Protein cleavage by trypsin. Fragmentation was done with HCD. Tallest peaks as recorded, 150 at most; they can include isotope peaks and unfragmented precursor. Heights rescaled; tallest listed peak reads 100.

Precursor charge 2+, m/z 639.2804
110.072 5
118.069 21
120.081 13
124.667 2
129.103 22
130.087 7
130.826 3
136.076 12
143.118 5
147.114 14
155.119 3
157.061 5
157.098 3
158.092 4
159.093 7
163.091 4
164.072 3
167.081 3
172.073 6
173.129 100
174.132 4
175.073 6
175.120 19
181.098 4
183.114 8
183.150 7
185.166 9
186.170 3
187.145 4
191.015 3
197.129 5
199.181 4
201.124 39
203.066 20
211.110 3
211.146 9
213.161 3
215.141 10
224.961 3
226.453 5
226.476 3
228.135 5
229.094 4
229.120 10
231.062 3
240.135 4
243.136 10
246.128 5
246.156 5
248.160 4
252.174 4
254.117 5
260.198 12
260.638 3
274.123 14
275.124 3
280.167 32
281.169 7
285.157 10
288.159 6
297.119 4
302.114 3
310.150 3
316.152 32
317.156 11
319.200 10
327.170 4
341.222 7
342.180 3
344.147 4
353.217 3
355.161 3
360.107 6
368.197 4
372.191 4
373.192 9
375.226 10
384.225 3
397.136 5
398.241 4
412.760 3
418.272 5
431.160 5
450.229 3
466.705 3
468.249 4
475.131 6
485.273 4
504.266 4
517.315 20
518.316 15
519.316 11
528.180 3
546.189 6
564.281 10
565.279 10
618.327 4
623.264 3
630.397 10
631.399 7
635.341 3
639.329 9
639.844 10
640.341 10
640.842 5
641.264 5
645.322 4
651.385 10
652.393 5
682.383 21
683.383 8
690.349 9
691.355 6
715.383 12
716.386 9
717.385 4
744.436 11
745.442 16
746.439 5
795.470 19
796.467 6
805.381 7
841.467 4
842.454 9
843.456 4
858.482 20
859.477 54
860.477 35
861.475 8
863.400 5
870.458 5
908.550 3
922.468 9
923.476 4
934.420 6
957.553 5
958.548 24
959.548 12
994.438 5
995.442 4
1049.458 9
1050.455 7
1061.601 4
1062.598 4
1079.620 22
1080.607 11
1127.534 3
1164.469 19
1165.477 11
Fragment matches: 147.114 = y1 +K | 260.198 = y2 +L | 375.226 = y3 +D | 504.266 = y4 +E | 690.349 = y5 +W | 805.381 = y6 +D | 934.420 = y7 +E | 1049.458 = y8 +D | 1164.469 = y9 +D | 229.120 = b2 +ID | 344.147 = b3 +D | 129.103 = y1-H2O | 130.087 = y1-NH3 | 211.110 = b2-H2O | 201.124 = a2 | 316.152 = a3 | 159.093 = imm W | 317.156 = a3 iso1 | 691.355 = y5 iso1 | 1050.455 = y8 iso1 | 1165.477 = y9 iso1
Peptide matches:
- IDDEDWEDLK (prob. 99%)
Modifications: none
Precursor mass error: +0.3 ppm
Explained intensity: 19%
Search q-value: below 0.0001